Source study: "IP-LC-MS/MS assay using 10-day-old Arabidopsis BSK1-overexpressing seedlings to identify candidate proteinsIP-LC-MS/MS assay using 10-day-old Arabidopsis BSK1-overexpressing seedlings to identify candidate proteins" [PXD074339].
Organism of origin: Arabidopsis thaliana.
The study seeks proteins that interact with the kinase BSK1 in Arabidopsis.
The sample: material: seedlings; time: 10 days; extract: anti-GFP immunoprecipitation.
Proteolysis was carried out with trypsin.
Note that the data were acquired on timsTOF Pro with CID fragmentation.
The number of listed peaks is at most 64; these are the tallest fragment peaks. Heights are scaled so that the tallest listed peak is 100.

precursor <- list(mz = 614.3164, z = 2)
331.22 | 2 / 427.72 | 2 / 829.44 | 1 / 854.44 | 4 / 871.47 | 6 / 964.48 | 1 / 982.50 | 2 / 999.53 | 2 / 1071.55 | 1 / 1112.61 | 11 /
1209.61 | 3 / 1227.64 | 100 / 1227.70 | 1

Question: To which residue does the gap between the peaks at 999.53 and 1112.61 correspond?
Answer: Gap 113.08: leucine or isoleucine (L/I), residue mass 113.08.

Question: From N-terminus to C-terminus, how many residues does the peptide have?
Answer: The peptide is 9 residues long.

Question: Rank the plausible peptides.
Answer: DIQPWQERR (99%)

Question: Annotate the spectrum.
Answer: y2 = 331.22, y6 = 871.47, y7 = 999.53, y8 = 1112.61, y6-NH3 = 854.44, y6-NH3++ = 427.72, y7-NH3 = 982.50

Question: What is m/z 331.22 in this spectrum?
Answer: The annotation at m/z 331.22 is y2, which stands for the last 2 residues (RR), charge 1+.

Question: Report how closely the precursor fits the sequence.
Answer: Calculation gives m/z 614.3151, hence an error of +2.1 ppm.